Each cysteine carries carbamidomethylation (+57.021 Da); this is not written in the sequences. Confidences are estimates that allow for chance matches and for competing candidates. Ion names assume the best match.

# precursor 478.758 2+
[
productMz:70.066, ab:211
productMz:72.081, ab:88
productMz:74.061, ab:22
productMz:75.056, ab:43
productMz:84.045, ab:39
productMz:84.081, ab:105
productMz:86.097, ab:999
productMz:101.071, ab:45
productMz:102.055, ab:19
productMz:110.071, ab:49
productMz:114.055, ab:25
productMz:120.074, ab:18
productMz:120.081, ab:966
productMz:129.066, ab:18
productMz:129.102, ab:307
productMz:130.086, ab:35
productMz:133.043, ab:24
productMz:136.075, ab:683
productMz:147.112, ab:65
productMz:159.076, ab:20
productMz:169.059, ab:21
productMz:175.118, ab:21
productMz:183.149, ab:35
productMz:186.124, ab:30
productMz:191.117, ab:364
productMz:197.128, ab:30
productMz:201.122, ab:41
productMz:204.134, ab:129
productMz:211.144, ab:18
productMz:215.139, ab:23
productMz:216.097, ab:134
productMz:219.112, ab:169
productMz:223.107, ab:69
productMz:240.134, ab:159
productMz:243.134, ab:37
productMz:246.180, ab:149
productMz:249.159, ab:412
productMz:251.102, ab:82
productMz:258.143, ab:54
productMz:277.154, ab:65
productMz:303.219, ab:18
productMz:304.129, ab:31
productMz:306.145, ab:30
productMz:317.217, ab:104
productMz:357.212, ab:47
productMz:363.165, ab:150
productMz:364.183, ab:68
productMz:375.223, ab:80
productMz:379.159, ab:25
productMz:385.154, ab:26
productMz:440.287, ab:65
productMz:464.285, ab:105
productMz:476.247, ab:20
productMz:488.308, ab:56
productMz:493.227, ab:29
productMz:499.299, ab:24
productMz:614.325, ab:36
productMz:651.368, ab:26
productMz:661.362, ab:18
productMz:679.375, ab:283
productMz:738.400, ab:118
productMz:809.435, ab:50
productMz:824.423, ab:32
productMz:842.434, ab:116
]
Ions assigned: 246.180 -> y2; 375.223 -> y3; 488.308 -> y4; 651.368 -> y5; 738.400 -> y6; 809.435 -> y7; 219.112 -> b2; 306.145 -> b3; 357.212 -> y3-H2O; 191.117 -> a2; 159.076 -> internal AS; 215.139 -> internal IE-CO; 223.107 -> internal SY-CO; 240.134 -> internal EK-H2O; 243.134 -> internal IE; 249.159 -> internal YI-CO; 251.102 -> internal SY; 258.143 -> internal EK; 277.154 -> internal YI; 364.183 -> internal SYI; 493.227 -> internal SYIE; 72.081 -> V immonium; 84.045 -> E-H2O immonium; 84.081 -> K-NH3 immonium; 86.097 -> L/I immonium; 102.055 -> E immonium; 120.081 -> F immonium; 136.075 -> Y immonium
Sequence: FASYIEKV, probable, 90%
Formula: C46H69N9O13
Share of listed intensity explained: 68%
Cleavages seen: 6 of 7
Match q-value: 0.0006
Precursor neutral mass: 955.501 Da
Peptide ends: one end was not made by the enzyme
Order taken from the database: K7-V8

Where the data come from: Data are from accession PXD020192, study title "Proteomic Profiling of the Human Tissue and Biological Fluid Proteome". The sample derives from Homo sapiens. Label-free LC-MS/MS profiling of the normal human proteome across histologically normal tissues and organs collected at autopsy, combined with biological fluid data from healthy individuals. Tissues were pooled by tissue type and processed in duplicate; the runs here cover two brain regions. Experimental condition: material: medulla oblongata; clinical group: normal. Protease: trypsin. Fragmentation was carried out by HCD, with Q Exactive HF as the instrument.